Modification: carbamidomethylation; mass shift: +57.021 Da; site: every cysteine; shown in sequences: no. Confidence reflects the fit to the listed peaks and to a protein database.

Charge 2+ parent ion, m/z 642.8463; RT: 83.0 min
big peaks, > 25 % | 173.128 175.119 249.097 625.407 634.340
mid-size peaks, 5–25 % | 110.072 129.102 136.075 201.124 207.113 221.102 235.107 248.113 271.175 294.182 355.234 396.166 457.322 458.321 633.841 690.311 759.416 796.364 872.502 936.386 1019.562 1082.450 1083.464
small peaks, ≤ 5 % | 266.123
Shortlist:
1) QHFLGATHVFK: 0.90
Intensity explained: 38% | Bonds covered: 4 of 10 | From protein: Outer-membrane porin E (oprE, Q88R99) | Protein's organism: Pseudomonas putida | Residues the ladder does not order: Q1-H2, G5-V9, F10-K11
Fragment annotation: 249.097 is b(2)-NH3, 634.340 is precursor-NH3++, 1019.562 is y(9), 759.416 is y(7), 396.166 is b(3)-NH3, 294.182 is y(2), 633.841 is precursor-H2O++, 248.113 is b(2)-H2O, 110.072 is Imm-H, 129.102 is y(1)-H2O, 872.502 is y(8), 266.123 is b(2)

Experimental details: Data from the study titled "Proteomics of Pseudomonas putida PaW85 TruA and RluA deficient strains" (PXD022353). The sample under study is from Pseudomonas putida KT2440. Sample conditions: strain: PaW85 (KT2440 isogenic); material: whole cells; genotype: rluA deletion; medium: M9 glucose + casamino acids; time: mid-log phase. For digestion, trypsin was used. The peptides were measured on LTQ Orbitrap XL.